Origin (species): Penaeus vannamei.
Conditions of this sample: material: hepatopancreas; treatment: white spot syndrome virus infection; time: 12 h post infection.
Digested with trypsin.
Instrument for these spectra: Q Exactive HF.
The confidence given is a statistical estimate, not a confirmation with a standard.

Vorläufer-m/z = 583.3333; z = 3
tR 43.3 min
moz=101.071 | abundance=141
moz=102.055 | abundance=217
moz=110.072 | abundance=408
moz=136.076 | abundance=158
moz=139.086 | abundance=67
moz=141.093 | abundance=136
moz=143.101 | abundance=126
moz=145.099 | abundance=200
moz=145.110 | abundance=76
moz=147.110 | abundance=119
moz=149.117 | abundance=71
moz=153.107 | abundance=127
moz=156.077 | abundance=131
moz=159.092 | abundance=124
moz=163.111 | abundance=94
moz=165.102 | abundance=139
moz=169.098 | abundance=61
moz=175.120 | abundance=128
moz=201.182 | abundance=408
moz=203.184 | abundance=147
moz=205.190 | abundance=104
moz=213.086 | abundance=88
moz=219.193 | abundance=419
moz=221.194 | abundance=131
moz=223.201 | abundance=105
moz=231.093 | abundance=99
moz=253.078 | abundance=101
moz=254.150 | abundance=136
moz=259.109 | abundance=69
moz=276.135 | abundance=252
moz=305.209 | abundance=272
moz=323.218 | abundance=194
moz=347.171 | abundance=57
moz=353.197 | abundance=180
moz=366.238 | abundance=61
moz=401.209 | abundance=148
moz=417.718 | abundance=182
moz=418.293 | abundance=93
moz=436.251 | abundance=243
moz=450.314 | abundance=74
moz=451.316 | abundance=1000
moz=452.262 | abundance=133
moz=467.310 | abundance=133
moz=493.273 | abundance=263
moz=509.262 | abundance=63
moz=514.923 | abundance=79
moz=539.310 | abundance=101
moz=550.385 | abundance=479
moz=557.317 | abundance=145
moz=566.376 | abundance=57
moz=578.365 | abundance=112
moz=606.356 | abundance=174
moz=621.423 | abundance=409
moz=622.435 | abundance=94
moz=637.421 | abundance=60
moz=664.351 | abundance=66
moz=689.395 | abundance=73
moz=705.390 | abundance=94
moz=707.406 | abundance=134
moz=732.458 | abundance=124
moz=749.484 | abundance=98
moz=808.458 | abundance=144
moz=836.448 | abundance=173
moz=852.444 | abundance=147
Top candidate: [iTRAQ8plex]-M[Oxidation]GLTEFQAVK[iTRAQ8plex]
Certainty: 0.99
Calculated mass: 1746.9800 Da
Backbone bonds with an ion: 6 of 9
Order taken from the database: M1-G2, L3-E5
Assigned peaks:
moz=101.071 | abundance=141 | annotation=Q immonium
moz=102.055 | abundance=217 | annotation=E immonium
moz=110.072 | abundance=408 | annotation=none
moz=136.076 | abundance=158 | annotation=none
moz=139.086 | abundance=67 | annotation=none
moz=141.093 | abundance=136 | annotation=none
moz=143.101 | abundance=126 | annotation=none
moz=145.099 | abundance=200 | annotation=none
moz=145.110 | abundance=76 | annotation=none
moz=147.110 | abundance=119 | annotation=none
moz=149.117 | abundance=71 | annotation=none
moz=153.107 | abundance=127 | annotation=none
moz=156.077 | abundance=131 | annotation=none
moz=159.092 | abundance=124 | annotation=none
moz=163.111 | abundance=94 | annotation=none
moz=165.102 | abundance=139 | annotation=none
moz=169.098 | abundance=61 | annotation=none
moz=175.120 | abundance=128 | annotation=none
moz=201.182 | abundance=408 | annotation=none
moz=203.184 | abundance=147 | annotation=none
moz=205.190 | abundance=104 | annotation=none
moz=213.086 | abundance=88 | annotation=none
moz=219.193 | abundance=419 | annotation=none
moz=221.194 | abundance=131 | annotation=none
moz=223.201 | abundance=105 | annotation=none
moz=231.093 | abundance=99 | annotation=none
moz=253.078 | abundance=101 | annotation=none
moz=254.150 | abundance=136 | annotation=none
moz=259.109 | abundance=69 | annotation=none
moz=276.135 | abundance=252 | annotation=none
moz=305.209 | abundance=272 | annotation=none
moz=323.218 | abundance=194 | annotation=none
moz=347.171 | abundance=57 | annotation=int(FQA)
moz=353.197 | abundance=180 | annotation=none
moz=366.238 | abundance=61 | annotation=none
moz=401.209 | abundance=148 | annotation=none
moz=417.718 | abundance=182 | annotation=none
moz=418.293 | abundance=93 | annotation=none
moz=436.251 | abundance=243 | annotation=none
moz=450.314 | abundance=74 | annotation=none
moz=451.316 | abundance=1000 | annotation=y1
moz=452.262 | abundance=133 | annotation=none
moz=467.310 | abundance=133 | annotation=none
moz=493.273 | abundance=263 | annotation=none
moz=509.262 | abundance=63 | annotation=b2
moz=514.923 | abundance=79 | annotation=none
moz=539.310 | abundance=101 | annotation=none
moz=550.385 | abundance=479 | annotation=y2
moz=557.317 | abundance=145 | annotation=none
moz=566.376 | abundance=57 | annotation=none
moz=578.365 | abundance=112 | annotation=none
moz=606.356 | abundance=174 | annotation=none
moz=621.423 | abundance=409 | annotation=y3
moz=622.435 | abundance=94 | annotation=none
moz=637.421 | abundance=60 | annotation=none
moz=664.351 | abundance=66 | annotation=none
moz=689.395 | abundance=73 | annotation=none
moz=705.390 | abundance=94 | annotation=b4-H2O
moz=707.406 | abundance=134 | annotation=none
moz=732.458 | abundance=124 | annotation=y4-NH3
moz=749.484 | abundance=98 | annotation=y4
moz=808.458 | abundance=144 | annotation=none
moz=836.448 | abundance=173 | annotation=none
moz=852.444 | abundance=147 | annotation=b5